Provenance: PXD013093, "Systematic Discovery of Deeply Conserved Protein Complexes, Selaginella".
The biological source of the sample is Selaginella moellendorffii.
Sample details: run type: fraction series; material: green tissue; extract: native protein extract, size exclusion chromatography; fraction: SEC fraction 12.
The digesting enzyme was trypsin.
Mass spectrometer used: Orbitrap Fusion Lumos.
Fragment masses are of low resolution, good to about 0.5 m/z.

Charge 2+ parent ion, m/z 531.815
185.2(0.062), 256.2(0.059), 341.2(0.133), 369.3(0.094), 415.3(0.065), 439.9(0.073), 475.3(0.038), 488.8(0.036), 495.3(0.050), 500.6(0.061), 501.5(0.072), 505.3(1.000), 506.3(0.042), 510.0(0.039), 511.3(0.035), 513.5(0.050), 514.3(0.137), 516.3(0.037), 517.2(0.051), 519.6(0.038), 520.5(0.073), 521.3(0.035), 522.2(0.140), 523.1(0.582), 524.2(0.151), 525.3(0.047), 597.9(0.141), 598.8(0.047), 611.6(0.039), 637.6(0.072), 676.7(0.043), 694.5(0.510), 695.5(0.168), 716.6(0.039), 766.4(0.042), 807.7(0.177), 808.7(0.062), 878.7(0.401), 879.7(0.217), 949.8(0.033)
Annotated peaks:
* 185.2 = b2
* 256.2 = b3
* 341.2 = a4
* 369.3 = b4
* 439.9 = y8²⁺
* 523.1 = prec-H2O²⁺
* 637.6 = y5
* 694.5 = y6
* 695.5 = y6 iso1
* 807.7 = y7
* 808.7 = y7 iso1
* 878.7 = y8
* 879.7 = y8 iso1
* 949.8 = y9
Plausible peptides:
#1 LAAIGTFLEK [99%]
Modifications: none; Chemical formula: C50H83N11O14; Explained intensity: 51%; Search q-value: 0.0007; Measured neutral mass: 1061.615 Da; Residues whose order the peaks leave open: T6-K10